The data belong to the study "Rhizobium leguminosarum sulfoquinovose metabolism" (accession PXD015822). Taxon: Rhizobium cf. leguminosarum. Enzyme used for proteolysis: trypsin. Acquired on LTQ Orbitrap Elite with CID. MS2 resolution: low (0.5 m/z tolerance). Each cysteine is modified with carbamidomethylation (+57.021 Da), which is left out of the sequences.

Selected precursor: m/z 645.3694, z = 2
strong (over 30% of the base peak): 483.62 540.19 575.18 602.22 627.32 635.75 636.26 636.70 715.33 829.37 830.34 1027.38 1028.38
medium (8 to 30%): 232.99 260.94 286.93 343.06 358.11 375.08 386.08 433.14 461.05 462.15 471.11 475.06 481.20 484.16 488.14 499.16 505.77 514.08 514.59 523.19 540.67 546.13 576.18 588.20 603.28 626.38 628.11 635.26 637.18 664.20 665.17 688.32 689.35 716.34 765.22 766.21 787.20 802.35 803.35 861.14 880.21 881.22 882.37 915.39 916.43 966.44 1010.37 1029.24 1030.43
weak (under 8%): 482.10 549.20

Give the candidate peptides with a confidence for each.
[Gln->pyro-Glu]-QVLHNINITVR 99%

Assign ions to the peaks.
[(358.11, "y3-NH3 or y6 2+"), (375.08, "y3"), (433.14, "a4"), (461.05, "b4"), (462.15, "b4 isotope"), (483.62, "y8 2+"), (488.14, "y4"), (540.19, "y9 2+"), (549.20, "b10-H2O 2+"), (575.18, "b5"), (576.18, "b5 isotope"), (602.22, "y5"), (603.28, "y5 isotope"), (636.26, "precursor-H2O 2+"), (688.32, "b6"), (689.35, "b6 isotope"), (715.33, "y6"), (716.34, "y6 isotope"), (802.35, "b7"), (829.37, "y7"), (830.34, "y7 isotope"), (915.39, "b8"), (916.43, "b8 isotope"), (966.44, "y8")]